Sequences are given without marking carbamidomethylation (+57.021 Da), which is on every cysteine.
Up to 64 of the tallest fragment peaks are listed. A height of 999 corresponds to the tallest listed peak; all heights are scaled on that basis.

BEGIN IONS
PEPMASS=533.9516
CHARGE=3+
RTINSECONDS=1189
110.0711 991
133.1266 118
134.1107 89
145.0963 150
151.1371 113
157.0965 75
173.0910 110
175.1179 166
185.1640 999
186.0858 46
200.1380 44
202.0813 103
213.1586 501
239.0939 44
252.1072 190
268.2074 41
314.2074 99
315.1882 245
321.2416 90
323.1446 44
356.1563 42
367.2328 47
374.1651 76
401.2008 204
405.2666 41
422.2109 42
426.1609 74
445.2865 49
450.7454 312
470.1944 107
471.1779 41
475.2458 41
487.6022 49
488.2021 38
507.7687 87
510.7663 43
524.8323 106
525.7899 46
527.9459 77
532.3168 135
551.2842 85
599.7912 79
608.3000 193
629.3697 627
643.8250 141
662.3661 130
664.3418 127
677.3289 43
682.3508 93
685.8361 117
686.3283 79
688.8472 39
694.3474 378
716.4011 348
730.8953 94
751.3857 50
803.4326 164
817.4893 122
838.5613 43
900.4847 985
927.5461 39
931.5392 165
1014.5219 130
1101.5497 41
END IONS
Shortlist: {"VLTANSNPSSPSAAKR": "99%"}
Modifications: none
Elemental formula: C66H114N22O24
Monoisotopic mass: 1598.8376 Da
Precursor error: -2.9 ppm
Explained intensity: 65%
From protein: MRG/MORF4L-binding protein (MRGBP, Q9NV56)
Location: 186-201
Stretches of unproven order: V1-L2, A13-K15
Peak labels: int(TA-CO) (145.0963), int(TA) (173.0910), y1 (175.1179), a2 (185.1640), int(AN) (186.0858), int(AK) (200.1380), int(NS) (202.0813), b2 (213.1586), b3 (314.2074), y6++ (315.1882), b4-H2O (367.2328), int(TANS) (374.1651), y4 (445.2865), y9++ (450.7454), y10++ (507.7687), prec-H2O+++ (527.9459), y5 (532.3168), y11++ (551.2842), y12-NH3++ (599.7912), y12++ (608.3000), y6 (629.3697), y13++ (643.8250), b7-H2O (682.3508), y14-NH3++ (685.8361), y14++ (694.3474), y7 (716.4011), y8 (803.4326), y9 (900.4847), y10 (1014.5219), y11 (1101.5497)

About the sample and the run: The sample was taken from Homo sapiens. Sample conditions: extract: whole proteome; method: triplex SILAC (light/medium/heavy), basic reversed-phase fractionation, Q Exactive; silac mix: light lenalidomide 1 uM, medium lenalidomide 10 uM, heavy DMSO; fraction: 22. Proteins were digested with trypsin. Ions fragmented via HCD.